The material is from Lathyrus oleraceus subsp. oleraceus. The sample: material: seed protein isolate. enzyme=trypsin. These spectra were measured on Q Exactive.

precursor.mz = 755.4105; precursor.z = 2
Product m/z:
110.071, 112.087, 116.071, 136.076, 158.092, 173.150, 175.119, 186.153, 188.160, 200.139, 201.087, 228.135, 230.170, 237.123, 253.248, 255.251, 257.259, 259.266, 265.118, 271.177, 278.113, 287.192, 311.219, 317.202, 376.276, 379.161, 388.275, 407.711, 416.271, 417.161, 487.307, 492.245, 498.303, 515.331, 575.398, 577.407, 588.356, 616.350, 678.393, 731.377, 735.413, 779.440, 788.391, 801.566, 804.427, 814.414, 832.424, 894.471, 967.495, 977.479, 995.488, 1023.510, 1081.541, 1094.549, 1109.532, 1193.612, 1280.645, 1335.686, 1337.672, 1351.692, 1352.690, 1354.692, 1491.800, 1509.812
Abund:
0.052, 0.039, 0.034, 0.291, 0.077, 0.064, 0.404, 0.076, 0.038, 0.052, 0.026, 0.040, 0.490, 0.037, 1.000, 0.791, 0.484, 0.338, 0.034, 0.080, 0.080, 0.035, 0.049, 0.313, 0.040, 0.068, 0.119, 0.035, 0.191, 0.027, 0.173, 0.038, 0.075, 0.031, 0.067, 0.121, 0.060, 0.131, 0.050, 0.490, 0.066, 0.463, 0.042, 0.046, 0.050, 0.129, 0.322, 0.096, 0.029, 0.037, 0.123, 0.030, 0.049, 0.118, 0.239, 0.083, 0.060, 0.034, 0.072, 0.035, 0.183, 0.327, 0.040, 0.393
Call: [+229.1629]-SVAEDTYNILR
Match probability: 99%
Modifications: a TMT 6/10/11-plex tag on the N-terminus
Chemical formula: C63[13C]4H109N16[15N]O22
Mass error: +1.8 ppm
Backbone bonds with an ion: 9 of 10
Source protein: Outer envelope pore protein 16 (KIW84_057846, A0A9D4X498)
Residues: 44-54
Species: Pisum sativum
Labelled peaks:
112.087 imm R-17
136.076 imm Y
158.092 y1-17
175.119 y1
200.139 int(NI-28)
201.087 int(AE)
228.135 int(NI)
230.170 cleaved tag
237.123 int(TY-28)
265.118 int(TY)
271.177 y2-17
278.113 int(YN)
317.202 b1
379.161 int(TYN)
388.275 a2
416.271 b2
417.161 int(AEDT)
487.307 b3
492.245 int(TYNI)
498.303 y4-17
515.331 y4
588.356 a4
616.350 b4
678.393 y5
731.377 b5
779.440 y6
804.427 a6
814.414 b6-18
832.424 b6
894.471 y7
967.495 a7
977.479 b7-18
995.488 b7
1023.510 y8
1081.541 a8
1094.549 y9
1109.532 b8
1193.612 y10
1509.812 parent